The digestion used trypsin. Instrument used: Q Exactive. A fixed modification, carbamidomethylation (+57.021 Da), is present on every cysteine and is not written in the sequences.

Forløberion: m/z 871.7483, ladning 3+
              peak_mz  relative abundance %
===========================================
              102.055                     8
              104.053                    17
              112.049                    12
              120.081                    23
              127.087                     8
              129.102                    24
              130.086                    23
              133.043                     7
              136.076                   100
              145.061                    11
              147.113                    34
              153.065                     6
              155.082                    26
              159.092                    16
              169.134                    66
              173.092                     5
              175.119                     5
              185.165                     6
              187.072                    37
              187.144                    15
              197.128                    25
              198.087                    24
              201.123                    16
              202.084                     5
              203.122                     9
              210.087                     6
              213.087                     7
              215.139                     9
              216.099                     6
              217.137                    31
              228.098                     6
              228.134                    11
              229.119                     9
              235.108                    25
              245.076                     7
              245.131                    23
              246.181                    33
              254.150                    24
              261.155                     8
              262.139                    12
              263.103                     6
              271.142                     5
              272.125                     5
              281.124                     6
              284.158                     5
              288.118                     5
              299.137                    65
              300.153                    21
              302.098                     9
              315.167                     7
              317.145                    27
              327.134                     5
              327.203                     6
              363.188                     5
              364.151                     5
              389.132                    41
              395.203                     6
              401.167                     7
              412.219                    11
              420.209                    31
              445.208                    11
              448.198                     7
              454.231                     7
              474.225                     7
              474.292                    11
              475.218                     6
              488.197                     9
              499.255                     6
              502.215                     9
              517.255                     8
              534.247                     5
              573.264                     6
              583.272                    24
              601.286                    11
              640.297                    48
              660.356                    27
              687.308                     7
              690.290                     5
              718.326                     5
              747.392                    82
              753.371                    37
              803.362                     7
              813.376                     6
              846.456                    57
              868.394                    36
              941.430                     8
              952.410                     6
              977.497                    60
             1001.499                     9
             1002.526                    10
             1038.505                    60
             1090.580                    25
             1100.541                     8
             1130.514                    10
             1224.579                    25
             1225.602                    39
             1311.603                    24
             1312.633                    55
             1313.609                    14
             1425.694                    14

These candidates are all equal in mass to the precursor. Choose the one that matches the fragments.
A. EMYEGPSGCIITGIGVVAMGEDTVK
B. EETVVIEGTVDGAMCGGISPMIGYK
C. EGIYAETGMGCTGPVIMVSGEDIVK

Select C (EGIYAETGMGCTGPVIMVSGEDIVK).

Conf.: high
Fragment assignments:
102.055 a(1)
104.053 imm M
129.102 y(1)-H2O
130.086 y(1)-NH3
133.043 imm C(cam)
136.076 imm Y
147.113 y(1)
187.072 b(2)
246.181 y(2)
254.150 internal GPV
288.118 internal ETG
300.153 b(3)
302.098 internal GED
364.151 internal YAE
389.132 internal SGED
445.208 b(4)-H2O
474.292 y(4)
660.356 y(6)
747.392 y(7)
803.362 b(8)-H2O
846.456 y(8)
952.410 b(9)
977.497 y(9)
1090.580 y(10)
Probably co-isolated: GSATLSWGIDLGYGTDK [z=2] - b(2) 145.061, b(3) 216.099, y(2) 262.139, b(4) 317.145, y(3) 363.188, y(4) 420.209, y(5) 583.272, y(6) 640.297, y(10) 1038.505